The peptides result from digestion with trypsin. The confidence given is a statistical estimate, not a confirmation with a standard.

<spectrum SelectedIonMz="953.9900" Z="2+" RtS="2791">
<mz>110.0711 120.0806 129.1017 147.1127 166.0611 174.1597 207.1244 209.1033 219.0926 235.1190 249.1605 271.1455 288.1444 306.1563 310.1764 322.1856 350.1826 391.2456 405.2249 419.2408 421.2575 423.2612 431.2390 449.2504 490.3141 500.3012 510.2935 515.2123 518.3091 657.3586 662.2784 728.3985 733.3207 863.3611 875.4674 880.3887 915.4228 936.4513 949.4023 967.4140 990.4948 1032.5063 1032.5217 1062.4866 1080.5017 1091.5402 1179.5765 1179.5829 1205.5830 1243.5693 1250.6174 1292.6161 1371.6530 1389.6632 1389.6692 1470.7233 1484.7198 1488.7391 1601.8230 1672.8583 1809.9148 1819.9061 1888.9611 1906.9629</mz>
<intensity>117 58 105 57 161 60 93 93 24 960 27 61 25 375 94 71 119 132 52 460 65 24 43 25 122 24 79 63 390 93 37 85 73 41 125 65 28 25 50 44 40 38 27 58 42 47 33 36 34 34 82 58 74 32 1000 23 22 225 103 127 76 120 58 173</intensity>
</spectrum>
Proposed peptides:
- PHAIVPSNTDFAFSLYK (confident)
Modified residues: none
Formula: C90H131N21O25
Monoisotopic mass: 1905.9625 Da
Explained intensity: 82%
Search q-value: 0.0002
Order not shown by the fragments: none
Ion assignments: 110.0711 [imm H] | 120.0806 [imm F] | 129.1017 [y(1)-H2O] | 147.1127 [y(1)] | 207.1244 [a(2)] | 209.1033 [int HA] | 235.1190 [b(2)] | 288.1444 [b(3)-H2O] | 306.1563 [b(3)] | 310.1764 [y(2)] | 322.1856 [int HAI] | 391.2456 [a(4)] | 419.2408 [b(4)] | 421.2575 [int HAIV] | 423.2612 [y(3)] | 490.3141 [a(5)] | 500.3012 [b(5)-H2O] | 510.2935 [y(4)] | 515.2123 [int PSNTD] | 518.3091 [b(5)] | 657.3586 [y(5)] | 662.2784 [int PSNTDF] | 728.3985 [y(6)] | 875.4674 [y(7)] | 990.4948 [y(8)] | 1032.5063 [b(10)] | 1091.5402 [y(9)] | 1179.5765 [b(11)] | 1205.5830 [y(10)] | 1250.6174 [b(12)] | 1292.6161 [y(11)] | 1371.6530 [y(12)-H2O] | 1389.6692 [y(12)] | 1470.7233 [y(13)-H2O] | 1484.7198 [b(14)] | 1488.7391 [y(13)] | 1601.8230 [y(14)] | 1672.8583 [y(15)] | 1809.9148 [y(16)] | 1906.9629 [prec]